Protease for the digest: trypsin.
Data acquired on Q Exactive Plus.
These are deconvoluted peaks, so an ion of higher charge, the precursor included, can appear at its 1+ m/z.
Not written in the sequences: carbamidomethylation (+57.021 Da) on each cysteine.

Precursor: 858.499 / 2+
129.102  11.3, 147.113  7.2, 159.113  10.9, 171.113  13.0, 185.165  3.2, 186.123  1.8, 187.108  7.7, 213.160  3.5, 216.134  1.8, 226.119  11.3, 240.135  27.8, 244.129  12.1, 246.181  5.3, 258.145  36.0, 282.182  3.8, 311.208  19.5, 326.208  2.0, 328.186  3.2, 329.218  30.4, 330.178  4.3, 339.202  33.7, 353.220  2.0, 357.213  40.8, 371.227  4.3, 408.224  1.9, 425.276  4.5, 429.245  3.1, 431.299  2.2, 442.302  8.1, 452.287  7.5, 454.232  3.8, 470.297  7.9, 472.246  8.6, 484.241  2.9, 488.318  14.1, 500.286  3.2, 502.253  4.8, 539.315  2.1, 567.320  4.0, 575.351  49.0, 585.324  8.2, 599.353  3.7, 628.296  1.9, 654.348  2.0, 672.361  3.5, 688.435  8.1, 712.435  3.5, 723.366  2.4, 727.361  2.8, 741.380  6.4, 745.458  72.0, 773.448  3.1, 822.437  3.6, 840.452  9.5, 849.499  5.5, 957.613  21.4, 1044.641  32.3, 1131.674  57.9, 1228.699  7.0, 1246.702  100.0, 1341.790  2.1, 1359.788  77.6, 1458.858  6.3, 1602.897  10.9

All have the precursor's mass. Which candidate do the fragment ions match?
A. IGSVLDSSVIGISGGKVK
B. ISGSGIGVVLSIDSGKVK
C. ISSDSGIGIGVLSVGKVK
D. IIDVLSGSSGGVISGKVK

Answer: A
The matched b and y ions number 21 for A, 6 for B, 4 for C and 4 for D.

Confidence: 0.99
Assignments: 129.10 is y1-H2O | 147.11 is y1 | 159.11 is internal-SV-CO | 171.11 is b2 | 185.17 is internal-VL-CO | 186.12 is internal-GK | 187.11 is internal-SV | 213.16 is internal-VL | 226.12 is internal-GSV-H2O | 240.14 is b3-H2O | 244.13 is internal-GSV | 246.18 is y2 | 258.15 is b3 | 328.19 is internal-VLD | 329.22 is a4 | 330.18 is internal-SGGK | 339.20 is b4-H2O | 357.21 is b4 | 371.23 is internal-IGIS | 431.30 is y4 | 442.30 is a5 | 452.29 is b5-H2O | 470.30 is b5 | 488.32 is y5 | 567.32 is b6-H2O | 575.35 is y6 | 585.32 is b6 | 654.35 is b7-H2O | 672.36 is b7 | 688.44 is y7 | 741.38 is b8-H2O | 745.46 is y8 | 773.45 is y16^2 | 840.45 is b9-H2O | 849.50 is precursor-H2O^2 | 957.61 is y10 | 1044.64 is y11 | 1131.67 is y12 | 1246.70 is y13 | 1359.79 is y14 | 1458.86 is y15 | 1602.90 is y17